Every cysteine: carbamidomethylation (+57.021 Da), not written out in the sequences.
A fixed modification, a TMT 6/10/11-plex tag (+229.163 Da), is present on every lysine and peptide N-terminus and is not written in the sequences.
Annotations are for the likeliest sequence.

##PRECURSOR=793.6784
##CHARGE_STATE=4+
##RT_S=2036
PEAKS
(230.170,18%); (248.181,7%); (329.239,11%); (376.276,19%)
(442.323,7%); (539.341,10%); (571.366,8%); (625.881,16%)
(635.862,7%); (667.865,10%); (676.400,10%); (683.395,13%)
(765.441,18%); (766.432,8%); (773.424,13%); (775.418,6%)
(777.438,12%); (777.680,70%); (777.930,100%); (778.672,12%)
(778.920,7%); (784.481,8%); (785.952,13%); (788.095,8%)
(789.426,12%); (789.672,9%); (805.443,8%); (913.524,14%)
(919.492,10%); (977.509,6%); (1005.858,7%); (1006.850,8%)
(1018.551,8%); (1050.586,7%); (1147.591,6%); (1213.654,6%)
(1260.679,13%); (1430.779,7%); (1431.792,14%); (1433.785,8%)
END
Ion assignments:
376.276 y1 +K
765.441 y4 +PYE
625.881 y6++ +KQ
683.395 y7++ +D
919.492 y12++
667.865 b7++
775.418 b9++ +NT
777.680 p-CH4SO++++
789.426 p-NH3++++
230.170 cleaved tag
777.930 p-CH4SO++++ 13C
789.672 p-NH3++++ 13C
Call: KLGEM[Oxidation]WN[Deamidated]NTAADDKQPYEK, 65%; else KLGEMW[Oxidation]N[Deamidated]NTAADDKQPYEK, 15%; else something else, 20%
Measured neutral mass: 3170.684 Da

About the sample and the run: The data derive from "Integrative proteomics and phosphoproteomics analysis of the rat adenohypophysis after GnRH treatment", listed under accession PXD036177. Sample organism: Rattus norvegicus. Experimental condition: material: adenohypophysis; multiplexed conditions: negative control and GnRH (gonadorelin) treated. Protein cleavage by trypsin. Spectra were acquired by HCD fragmentation; the instrument was Q Exactive HF.